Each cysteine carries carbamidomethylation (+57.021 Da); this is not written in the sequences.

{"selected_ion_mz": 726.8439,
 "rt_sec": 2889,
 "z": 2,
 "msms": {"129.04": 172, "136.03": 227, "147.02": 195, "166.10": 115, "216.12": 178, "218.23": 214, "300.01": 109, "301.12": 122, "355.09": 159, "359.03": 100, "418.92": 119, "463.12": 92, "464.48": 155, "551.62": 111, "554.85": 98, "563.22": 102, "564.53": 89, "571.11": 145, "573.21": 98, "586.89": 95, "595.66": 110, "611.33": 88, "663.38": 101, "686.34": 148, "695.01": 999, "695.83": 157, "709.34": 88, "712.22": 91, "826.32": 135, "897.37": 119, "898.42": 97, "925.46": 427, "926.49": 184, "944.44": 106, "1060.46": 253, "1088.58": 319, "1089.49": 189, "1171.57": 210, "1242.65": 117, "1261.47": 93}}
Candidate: [Acetyl]-ASPREENVYM[Oxidation]AK
P(correct): 0.99
Modifications: acetylation on the N-terminus and oxidation on M10
Formula: C61H97N17O22S
Calculated monoisotopic mass: 1451.6715 Da
Precursor mass error: +1.2 ppm
Backbone bonds with an ion: 6 of 11
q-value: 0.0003
Neutral mass: 1451.673 Da
Order not shown by the fragments: A1-E6
Peak identities:
y1-H2O+: 129.04
imm Y: 136.03
y1+: 147.02
y2+: 218.23
b6+: 712.22
b7+: 826.32
b8+: 925.46
b8+ isotope: 926.49
b9+: 1088.58
b9+ isotope: 1089.49

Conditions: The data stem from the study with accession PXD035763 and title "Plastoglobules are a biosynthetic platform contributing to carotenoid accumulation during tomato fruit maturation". Derived from Solanum lycopersicum. The sample: strain: Micro-Tom; material: fruit plastoglobules. The enzyme used for digestion was trypsin. Instrument used: Orbitrap Exploris 480. Fragments were measured at unit resolution, so match them within 0.5 m/z.